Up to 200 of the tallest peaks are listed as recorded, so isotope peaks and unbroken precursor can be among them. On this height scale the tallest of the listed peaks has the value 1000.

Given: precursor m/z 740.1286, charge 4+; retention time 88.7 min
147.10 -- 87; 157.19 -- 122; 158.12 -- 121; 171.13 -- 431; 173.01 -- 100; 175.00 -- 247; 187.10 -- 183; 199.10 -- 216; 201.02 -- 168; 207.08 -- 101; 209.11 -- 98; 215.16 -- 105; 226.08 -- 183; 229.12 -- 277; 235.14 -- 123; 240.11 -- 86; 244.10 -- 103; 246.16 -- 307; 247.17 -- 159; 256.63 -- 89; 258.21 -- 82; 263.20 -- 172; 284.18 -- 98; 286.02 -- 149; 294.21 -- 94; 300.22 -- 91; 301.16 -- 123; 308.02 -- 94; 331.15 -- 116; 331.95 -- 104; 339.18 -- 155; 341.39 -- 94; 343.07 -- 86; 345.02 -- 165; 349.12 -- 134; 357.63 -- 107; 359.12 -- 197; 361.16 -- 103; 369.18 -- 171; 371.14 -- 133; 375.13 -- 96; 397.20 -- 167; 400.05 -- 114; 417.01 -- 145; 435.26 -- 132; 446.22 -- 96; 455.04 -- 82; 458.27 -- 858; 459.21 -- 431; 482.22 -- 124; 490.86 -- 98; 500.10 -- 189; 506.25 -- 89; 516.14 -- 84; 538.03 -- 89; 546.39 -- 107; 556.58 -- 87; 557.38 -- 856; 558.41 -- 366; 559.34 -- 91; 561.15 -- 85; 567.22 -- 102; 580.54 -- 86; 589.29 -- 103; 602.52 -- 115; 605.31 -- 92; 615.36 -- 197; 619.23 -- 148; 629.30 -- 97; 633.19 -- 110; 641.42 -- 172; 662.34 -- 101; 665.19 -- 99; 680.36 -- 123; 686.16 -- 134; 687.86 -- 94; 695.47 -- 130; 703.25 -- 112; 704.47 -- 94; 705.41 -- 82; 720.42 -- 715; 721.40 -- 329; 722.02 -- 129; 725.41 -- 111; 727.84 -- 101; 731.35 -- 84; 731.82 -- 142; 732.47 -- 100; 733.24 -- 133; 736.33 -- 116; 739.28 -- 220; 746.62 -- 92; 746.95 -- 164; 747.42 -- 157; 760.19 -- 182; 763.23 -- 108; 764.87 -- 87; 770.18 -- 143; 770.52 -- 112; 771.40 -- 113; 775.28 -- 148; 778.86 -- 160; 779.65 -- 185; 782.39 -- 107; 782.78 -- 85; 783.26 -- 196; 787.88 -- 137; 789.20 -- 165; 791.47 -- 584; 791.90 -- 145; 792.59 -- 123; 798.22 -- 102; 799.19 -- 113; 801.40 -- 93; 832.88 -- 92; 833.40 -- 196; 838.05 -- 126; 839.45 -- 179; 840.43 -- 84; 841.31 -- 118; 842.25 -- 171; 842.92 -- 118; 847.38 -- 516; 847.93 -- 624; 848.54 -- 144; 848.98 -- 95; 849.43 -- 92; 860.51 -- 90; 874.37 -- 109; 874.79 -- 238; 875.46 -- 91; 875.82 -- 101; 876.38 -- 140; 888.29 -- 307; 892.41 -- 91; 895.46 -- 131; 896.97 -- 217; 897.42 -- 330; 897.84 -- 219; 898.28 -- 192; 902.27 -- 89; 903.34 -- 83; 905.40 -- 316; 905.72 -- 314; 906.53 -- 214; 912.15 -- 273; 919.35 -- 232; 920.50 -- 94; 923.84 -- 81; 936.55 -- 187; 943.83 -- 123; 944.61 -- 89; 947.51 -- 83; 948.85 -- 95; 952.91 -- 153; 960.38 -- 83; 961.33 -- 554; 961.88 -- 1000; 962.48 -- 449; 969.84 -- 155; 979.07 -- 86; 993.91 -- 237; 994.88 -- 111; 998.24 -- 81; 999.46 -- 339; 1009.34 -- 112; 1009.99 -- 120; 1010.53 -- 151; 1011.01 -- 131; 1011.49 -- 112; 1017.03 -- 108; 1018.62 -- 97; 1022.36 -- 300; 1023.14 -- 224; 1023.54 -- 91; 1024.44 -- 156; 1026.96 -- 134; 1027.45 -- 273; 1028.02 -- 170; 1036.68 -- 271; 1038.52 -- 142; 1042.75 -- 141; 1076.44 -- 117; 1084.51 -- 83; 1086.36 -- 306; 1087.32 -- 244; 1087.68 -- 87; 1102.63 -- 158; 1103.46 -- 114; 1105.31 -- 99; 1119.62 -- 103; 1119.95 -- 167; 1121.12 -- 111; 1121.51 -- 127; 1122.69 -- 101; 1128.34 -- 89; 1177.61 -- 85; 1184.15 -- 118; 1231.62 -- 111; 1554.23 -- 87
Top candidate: KSEHHLYKPQASSAEVEMNAYVVLAR - 0.99
Mods: none
Chemical formula: C130H205N37O40S
Calculated mass: 2956.4865 Da
Mass error: -0.4 ppm
Intensity explained: 23%
Backbone bonds with an ion: 14 of 25
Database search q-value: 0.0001
Stretches of unproven order: K1-H4, K8-S13, A14-E15, V23-L24, A25-R26
Peak assignments: 199.10 b_2-17, 246.16 y_2, 458.27 y_4, 482.22 b_4, 557.38 y_5, 558.41 y_5 M+1, 619.23 b_5, 720.42 y_6, 721.40 y_6 M+1, 732.47 b_6, 747.42 b_13^2, 791.47 y_7, 847.38 b_15^2, 895.46 b_7, 897.42 b_16^2, 905.40 y_8, 961.88 b_17^2, 1026.96 b_18^2, 1102.63 b_9-18, 1103.46 b_9-18 M+1, 1119.62 b_20^2, 1231.62 b_10-17

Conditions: The analysed material came from Mus musculus. The enzyme used for digestion was trypsin. MS2 resolution: low (0.5 m/z tolerance).